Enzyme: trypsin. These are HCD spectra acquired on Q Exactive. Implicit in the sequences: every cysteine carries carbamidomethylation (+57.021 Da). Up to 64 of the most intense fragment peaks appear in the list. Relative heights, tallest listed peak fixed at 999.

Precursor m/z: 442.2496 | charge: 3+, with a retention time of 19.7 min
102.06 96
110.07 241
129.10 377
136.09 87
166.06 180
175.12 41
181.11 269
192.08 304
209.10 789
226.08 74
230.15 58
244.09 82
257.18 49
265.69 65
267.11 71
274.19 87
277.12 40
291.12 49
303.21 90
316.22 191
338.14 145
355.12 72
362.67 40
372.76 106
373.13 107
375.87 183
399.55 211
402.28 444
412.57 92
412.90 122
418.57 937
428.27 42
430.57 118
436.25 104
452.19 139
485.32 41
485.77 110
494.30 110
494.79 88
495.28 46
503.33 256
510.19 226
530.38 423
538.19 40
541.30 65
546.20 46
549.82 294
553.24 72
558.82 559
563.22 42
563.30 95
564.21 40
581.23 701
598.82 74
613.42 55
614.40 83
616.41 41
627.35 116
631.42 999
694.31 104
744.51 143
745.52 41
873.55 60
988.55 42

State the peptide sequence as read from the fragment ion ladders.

The precursor, m/z 442.2496 with charge state 3+, has neutral mass 1323.727 Da.

y ions in order from the C-terminus, measured from water plus a proton (19.018):
y2 303.21: +284.19 = possibly K + R (order not shown)
y3 402.28: +99.07 = V
y4 530.38: +128.10 = K
y5 631.42: +101.04 = T
y6 744.51: +113.09 = L/I
y7 873.55: +129.04 = E
How far from the last y ion to MH+? 451.18 = a gap of unknown composition

The b-ion series, read from the N-terminus, with a start of 1.007 (one proton):
b2 209.10: +208.09 = possibly A + H (order not shown)
b3 338.14: +129.04 = E
b4 452.19: +114.05 = N
b5 581.23: +129.04 = E
b6 694.31: +113.08 = L/I

Partial sequence: [gap 208.09]ENELTKV[gap 284.19]. Mass does not tell L from I, so L stands for either.

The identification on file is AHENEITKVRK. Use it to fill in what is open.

- AH: calculated 208.096, observed 208.09
- RK: calculated 284.196, observed 284.19
The peptide's calculated mass is 1323.726 Da.

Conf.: 0.99
Matched peaks: imm. E (102.06); imm. H (110.07); y1-H2O (129.10); a2 (181.11); b2 (209.10); int(EN-H2O) (226.08); int(TK) (230.15); int(EN) (244.09); y4-NH3++ (257.18); y4++ (265.69); int(HE) (267.11); b5++ (291.12); y2 (303.21); y5++ (316.22); b3 (338.14); int(ENE-H2O) (355.12); y6++ (372.76); int(ENE) (373.13); y3 (402.28); y10+++ (418.57); y7-H2O++ (428.27); p-H2O+++ (436.25); b4 (452.19); int(TKVR) (485.32); y8++ (494.30); int(HENE) (510.19); y4 (530.38); y9-H2O++ (549.82); a5 (553.24); y9++ (558.82); b5-H2O (563.22); b5-NH3 (564.21); b5 (581.23); y5-H2O (613.42); y5-NH3 (614.40); y10++ (627.35); y5 (631.42); b6 (694.31); y6 (744.51); y7 (873.55)